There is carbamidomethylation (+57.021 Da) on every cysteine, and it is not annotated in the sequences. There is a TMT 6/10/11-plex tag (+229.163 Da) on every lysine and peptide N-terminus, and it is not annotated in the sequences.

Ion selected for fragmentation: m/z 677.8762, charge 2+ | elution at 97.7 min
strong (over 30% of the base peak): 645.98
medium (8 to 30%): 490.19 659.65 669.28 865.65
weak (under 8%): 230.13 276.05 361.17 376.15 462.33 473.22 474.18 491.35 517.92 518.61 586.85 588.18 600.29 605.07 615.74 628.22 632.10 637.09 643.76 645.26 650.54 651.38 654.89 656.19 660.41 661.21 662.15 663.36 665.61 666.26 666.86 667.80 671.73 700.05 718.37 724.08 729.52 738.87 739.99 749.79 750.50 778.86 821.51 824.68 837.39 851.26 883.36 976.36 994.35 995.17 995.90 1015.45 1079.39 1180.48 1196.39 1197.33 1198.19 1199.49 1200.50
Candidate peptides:
1) MEFIDNK (0.98)
Chemical formula: C55[13C]8H101N11[15N]2O17S
Monoisotopic mass: 1353.7368 Da
Share of listed intensity explained: 24%
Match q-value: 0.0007
Fragment matches:
376.15,y1
605.07,y3
718.37,y4
865.65,y5
994.35,y6
361.17,b1
637.09,b3
750.50,b4
976.36,y6-H2O
837.39,a5
490.19,b2 or y2
995.17,y6 isotope

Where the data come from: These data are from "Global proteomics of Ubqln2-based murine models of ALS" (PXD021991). The study covers Homo sapiens and Mus musculus. The sample: material: hippocampus; tmt channels: Ubqln2 knockout and wild type littermates mixed; method: TMT10-plex SPS-MS3, Orbitrap Fusion; fraction: 8. Proteins were digested with trypsin. Acquired with CID fragmentation. Low-resolution MS/MS; allow 0.5 m/z on fragment masses.